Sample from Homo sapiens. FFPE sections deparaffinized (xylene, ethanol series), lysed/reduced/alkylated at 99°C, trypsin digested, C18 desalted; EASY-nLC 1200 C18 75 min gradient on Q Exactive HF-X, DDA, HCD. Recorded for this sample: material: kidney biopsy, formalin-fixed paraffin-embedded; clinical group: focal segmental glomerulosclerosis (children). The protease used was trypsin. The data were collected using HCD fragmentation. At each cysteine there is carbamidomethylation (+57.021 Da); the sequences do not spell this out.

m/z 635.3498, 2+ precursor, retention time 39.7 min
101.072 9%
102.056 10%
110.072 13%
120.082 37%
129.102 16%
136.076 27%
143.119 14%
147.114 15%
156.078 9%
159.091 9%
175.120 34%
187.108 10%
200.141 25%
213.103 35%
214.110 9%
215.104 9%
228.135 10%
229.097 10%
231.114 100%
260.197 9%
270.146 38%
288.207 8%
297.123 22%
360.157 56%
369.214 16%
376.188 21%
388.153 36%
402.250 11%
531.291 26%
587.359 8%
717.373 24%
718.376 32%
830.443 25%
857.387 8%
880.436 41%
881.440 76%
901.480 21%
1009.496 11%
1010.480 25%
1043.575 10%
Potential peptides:
* [Formyl]-LQVAGEITTGPR | tentative, 40%
Precursor neutral mass: 1268.685 Da
Identified fragments: 270.146 = b2; 175.120 = y1; 531.291 = y5; 830.443 = y8; 901.480 = y9; 369.214 = b3; 102.056 = immonium E; 101.072 = immonium Q